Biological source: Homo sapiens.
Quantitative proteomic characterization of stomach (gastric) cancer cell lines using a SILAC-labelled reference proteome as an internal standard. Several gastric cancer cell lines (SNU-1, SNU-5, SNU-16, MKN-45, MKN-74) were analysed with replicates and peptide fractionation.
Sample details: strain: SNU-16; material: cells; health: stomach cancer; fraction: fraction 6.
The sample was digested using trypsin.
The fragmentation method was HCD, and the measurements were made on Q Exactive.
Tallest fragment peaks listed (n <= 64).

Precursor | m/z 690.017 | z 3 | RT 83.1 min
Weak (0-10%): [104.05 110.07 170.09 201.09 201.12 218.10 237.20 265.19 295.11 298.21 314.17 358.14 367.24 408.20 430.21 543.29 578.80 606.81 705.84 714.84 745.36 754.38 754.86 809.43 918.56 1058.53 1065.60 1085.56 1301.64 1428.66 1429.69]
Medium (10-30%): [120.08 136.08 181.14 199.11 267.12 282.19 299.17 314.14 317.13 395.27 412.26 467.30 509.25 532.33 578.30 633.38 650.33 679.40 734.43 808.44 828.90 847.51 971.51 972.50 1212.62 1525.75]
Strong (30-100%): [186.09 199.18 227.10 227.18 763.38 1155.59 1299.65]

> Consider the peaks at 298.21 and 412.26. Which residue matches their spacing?
The residue matching the gap of 114.05 is asparagine (N), residue mass 114.04.

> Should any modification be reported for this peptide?
Yes, the following: a heavy SILAC label on R18.

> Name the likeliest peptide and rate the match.
LIANMPESGPSYEFHLTR(+6)
How sure: 99%

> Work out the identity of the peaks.
104.05: imm. M; 110.07: imm. H; 120.08: imm. F; 136.08: imm. Y; 181.14: y1; 186.09: internal AN; 199.11: internal PE-CO; 199.18: a2; 227.10: internal PE; 227.18: b2; 282.19: y2; 298.21: b3; 299.17: internal IAN; 314.14: internal PES; 317.13: internal ANM; 358.14: internal MPE; 395.27: y3; 412.26: b4; 430.21: internal IANM; 532.33: y4; 543.29: b5; 578.30: y9(2+); 606.81: y10(2+); 650.33: y11(2+); 679.40: y5; 705.84: y12-H2O(2+); 714.84: y12(2+); 754.38: y13-H2O(2+); 754.86: y13-NH3(2+); 763.38: y13(2+); 808.44: y6; 828.90: y14(2+); 971.51: y7; 1058.53: y8; 1155.59: y9; 1212.62: y10; 1299.65: y11; 1525.75: y13

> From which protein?
ERO1-like protein alpha (ERO1A, Q96HE7), residues 420 to 437.

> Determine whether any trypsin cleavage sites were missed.
No.

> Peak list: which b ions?
b2, b3, b4 and b5.

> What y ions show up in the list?
y1, y2, y3, y4, y5, y6, y7, y8, y9, y10, y11, y12, y13 and y14.